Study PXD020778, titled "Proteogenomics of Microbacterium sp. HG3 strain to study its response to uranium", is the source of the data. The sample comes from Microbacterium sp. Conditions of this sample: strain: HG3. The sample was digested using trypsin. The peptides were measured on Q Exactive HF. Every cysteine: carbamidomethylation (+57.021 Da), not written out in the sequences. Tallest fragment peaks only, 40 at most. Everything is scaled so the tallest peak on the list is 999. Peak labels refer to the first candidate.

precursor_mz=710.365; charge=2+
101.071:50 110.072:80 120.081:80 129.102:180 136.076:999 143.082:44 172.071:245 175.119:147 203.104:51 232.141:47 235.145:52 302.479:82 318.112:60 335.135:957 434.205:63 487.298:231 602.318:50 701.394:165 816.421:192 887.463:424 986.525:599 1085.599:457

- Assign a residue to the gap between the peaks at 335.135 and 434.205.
  The separation is 99.070, consistent with valine (V) at residue mass 99.068.

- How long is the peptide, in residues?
  It has 14 residues.

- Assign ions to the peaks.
  175.119 y1; 232.141 y2; 487.298 y5; 701.394 y7; 816.421 y8; 887.463 y9; 986.525 y10; 1085.599 y11; 172.071 b2; 335.135 b3; 434.205 b4; 318.112 b3-NH3; 143.082 int(AA); 136.076 imm Y

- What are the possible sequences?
  NGYVVADVDAALGR
Conf.: 99%

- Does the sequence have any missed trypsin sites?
  Zero.